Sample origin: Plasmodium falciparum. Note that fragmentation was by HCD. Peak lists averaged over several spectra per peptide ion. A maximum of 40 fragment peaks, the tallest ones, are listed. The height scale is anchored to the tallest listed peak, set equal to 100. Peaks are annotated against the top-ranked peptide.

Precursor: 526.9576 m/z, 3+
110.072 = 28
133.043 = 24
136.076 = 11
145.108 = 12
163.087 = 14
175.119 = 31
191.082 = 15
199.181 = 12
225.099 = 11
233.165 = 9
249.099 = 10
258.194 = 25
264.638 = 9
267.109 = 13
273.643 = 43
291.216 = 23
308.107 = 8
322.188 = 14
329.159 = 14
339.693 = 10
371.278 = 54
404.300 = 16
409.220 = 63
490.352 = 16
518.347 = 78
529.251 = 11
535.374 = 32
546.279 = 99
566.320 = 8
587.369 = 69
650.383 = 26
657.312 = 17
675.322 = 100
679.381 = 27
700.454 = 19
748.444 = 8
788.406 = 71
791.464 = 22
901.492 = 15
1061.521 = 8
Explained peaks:
  110.072 imm(H)
  133.043 imm(C(cam))
  145.108 cleaved tag
  175.119 y1
  225.099 int(HS)
  249.099 int(EH-H2O)
  258.194 b1
  264.638 y4-H2O^2
  267.109 int(EH)
  273.643 y4^2
  308.107 int(FC[Carbamidomethyl])
  322.188 y2
  329.159 y5-H2O^2
  371.278 b2
  409.220 y3
  490.352 a3
  518.347 b3
  529.251 y4-NH3
  546.279 y4
  657.312 y5-H2O
  675.322 y5
  788.406 y6
  791.464 b5
  901.492 y7
  1061.521 y8
Putative peptide: [iTRAQ4plex]-LIFC[Carbamidomethyl]ILEHSFR [99%]
PTMs: an iTRAQ 4-plex tag on the N-terminus and carbamidomethylation on C4 | Elemental formula: C71[13C]3H115N18[15N]O17S | Theoretical neutral mass: 1577.8510 Da